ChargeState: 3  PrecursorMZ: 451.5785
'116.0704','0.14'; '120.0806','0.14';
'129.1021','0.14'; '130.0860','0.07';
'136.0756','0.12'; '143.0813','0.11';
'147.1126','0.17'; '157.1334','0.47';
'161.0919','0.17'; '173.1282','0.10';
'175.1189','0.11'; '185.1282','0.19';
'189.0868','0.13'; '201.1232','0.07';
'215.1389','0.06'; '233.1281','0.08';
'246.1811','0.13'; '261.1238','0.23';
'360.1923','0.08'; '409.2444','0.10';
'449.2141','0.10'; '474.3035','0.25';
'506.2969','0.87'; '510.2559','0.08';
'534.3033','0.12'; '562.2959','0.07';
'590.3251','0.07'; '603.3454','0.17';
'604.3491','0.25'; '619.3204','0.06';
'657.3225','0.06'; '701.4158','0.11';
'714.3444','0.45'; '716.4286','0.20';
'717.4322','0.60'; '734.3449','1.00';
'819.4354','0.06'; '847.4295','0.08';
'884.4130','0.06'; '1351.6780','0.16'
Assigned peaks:
mz,ion
129.10,y1-H2O
130.09,y1-NH3
136.08,imm. Y
147.11,y1
246.18,y2
360.19,internal-PYV
409.24,y3
449.21,b3
506.30,y4
534.30,a4
562.30,b4
619.32,b5
734.34,b6
819.44,a7
847.43,b7
Sequence: YRELGDLPYVK (confident)
Elemental formula: C63H97N15O18; Calculated mass: 1351.7136 Da; Backbone bonds with an ion: 8 of 10; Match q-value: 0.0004; Precursor neutral mass: 1351.714 Da; Residues whose order the peaks leave open: Y1-E3

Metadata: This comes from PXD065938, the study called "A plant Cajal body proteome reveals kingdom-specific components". Source species: Nicotiana benthamiana. Recorded for this sample: material: leaf nuclear fractions and isolated Cajal bodies; extract: fluorescence-activated sorted nuclei and particles, crosslink reversed; method: label-free, Orbitrap Exploris 480, top20 HCD; pooled peak list. The protease here was trypsin. The peak lists were processed by MaxQuant, which moves fragments of known charge to their 1+ m/z.